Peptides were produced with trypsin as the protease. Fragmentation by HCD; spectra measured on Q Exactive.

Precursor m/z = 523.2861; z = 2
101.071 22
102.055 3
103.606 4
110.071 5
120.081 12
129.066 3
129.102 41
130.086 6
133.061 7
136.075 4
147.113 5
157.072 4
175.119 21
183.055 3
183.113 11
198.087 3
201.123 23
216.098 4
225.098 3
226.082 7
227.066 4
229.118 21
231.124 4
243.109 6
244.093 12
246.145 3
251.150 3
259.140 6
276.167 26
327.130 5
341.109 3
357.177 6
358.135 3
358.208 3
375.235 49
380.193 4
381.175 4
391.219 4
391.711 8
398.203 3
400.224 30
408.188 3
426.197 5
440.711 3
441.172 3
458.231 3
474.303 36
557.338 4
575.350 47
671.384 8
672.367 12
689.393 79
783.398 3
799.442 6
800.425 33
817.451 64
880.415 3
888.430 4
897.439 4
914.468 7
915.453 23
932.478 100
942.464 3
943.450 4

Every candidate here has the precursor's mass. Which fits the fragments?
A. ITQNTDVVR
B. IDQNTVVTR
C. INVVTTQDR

Selected: B, IDQNTVVTR. Totals of matched b and y ions: 2 for A, 10 for B and 2 for C.

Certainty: 0.99
Annotated peaks:
- y8, 932.478
- y6, 689.393
- y7, 817.451
- y3, 375.235
- y5, 575.350
- y4, 474.303
- y7-NH3, 800.425
- y7-H2O^2, 400.224
- y2, 276.167
- a2, 201.123
- y8-NH3, 915.453
- immonium Q, 101.071
- b2, 229.118
- y1, 175.119
- internal DQ, 244.093
- y6-NH3, 672.367
- y6-H2O, 671.384
- y8-H2O, 914.468
- b3, 357.177
- y7-H2O, 799.442
- internal QN, 243.109
- y2-NH3, 259.140
- y5-H2O, 557.338
- internal NT, 216.098
- y3-NH3, 358.208
- internal NT-H2O, 198.087
- internal DQN, 358.135
- y8-NH3^2, 458.231